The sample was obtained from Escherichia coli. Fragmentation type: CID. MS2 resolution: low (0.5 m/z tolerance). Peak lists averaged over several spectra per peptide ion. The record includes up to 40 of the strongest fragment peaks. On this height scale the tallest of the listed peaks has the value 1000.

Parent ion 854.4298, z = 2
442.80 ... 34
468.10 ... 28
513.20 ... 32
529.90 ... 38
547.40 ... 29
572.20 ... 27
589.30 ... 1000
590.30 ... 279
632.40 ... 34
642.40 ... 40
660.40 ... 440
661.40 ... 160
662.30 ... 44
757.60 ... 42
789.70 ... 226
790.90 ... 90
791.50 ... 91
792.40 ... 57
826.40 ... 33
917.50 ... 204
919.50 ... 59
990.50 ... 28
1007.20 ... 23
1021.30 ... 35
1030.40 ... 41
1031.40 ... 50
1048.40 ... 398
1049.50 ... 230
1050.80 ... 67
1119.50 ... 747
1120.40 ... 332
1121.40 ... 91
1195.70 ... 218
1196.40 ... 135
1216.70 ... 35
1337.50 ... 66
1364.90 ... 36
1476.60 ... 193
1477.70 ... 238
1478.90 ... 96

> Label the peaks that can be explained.
589.30: y5; 789.70: y7 +EA; 917.50: y8 +Q; 1195.70: y10 +FM; 1337.50: y12 +AA; 513.20: b6; 791.50: b8 +FM; 919.50: b9 +Q; 1119.50: b11 +EA; 1216.70: b12 +P; 1476.60: b14 +FI; 572.20: y5-NH3; 632.40: a7; 660.40: y6 or b7; 1048.40: y9 or b10; 590.30: y5+i; 792.40: b8+i; 1120.40: b11+i

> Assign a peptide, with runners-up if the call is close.
GEAIAAFMQEAPFIGR
Chance of being right: 99%

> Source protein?
Trehalose-6-phosphate phosphatase (otsB, P31678), residues 176 to 191.

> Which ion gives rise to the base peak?
That peak, m/z 589.30, is y5: the last 5 residues (PFIGR), charge 1+.

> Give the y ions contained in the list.
y5, y7, y8, y10 and y12.

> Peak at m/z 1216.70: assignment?
mz=1216.70; ion=b12; description=the first 12 residues (GEAIAAFMQEAP), charge 1+